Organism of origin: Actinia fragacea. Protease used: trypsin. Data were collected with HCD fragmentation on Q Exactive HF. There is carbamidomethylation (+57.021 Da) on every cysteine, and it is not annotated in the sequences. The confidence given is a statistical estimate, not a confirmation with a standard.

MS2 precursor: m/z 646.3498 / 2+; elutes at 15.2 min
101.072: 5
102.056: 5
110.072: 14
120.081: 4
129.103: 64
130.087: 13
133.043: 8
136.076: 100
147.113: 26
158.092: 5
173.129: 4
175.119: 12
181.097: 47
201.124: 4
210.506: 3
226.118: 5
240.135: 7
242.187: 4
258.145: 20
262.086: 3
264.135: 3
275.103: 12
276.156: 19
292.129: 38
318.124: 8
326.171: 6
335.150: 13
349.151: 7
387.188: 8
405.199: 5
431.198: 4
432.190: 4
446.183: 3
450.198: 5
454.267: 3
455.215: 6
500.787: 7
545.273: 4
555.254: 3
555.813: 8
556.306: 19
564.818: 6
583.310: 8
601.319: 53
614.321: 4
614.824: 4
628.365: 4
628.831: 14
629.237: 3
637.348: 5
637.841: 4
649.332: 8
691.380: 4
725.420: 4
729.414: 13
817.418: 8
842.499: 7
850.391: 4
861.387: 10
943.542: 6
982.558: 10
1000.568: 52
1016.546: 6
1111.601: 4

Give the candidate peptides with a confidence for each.
YQGTLKPVEEK (99%)

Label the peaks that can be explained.
- imm. Y, 136.076
- y1-H2O+, 129.103
- y5+, 601.319
- y9+, 1000.568
- b2+, 292.129
- y1+, 147.113
- y2-H2O+, 258.145
- y2+, 276.156
- y10-NH3++, 556.306
- y6+, 729.414
- y1-NH3+, 130.087
- b2-NH3+, 275.103
- y9-H2O+, 982.558
- y5-H2O+, 583.310
- y3-H2O+, 387.188
- y10-H2O++, 555.813
- y7+, 842.499
- y9++, 500.787
- b3+, 349.151
- y10++, 564.818
- int PVEE, 455.215
- y8+, 943.542
- b9+, 1016.546
- int PVE, 326.171
- imm. Q, 101.072
- y3+, 405.199
- imm. E, 102.056
- b4+, 450.198
- parent-H2O++, 637.348
- int LK, 242.187
- y10-NH3+, 1111.601
- b6+, 691.380
- b4-H2O+, 432.190
- b5-H2O+, 545.273
- parent-NH3++, 637.841
- int KPVE, 454.267
- a2+, 264.135

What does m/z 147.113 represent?
For m/z 147.113, the assignment is y1+: the last residue (K), charge 1+.

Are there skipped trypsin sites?
It has none.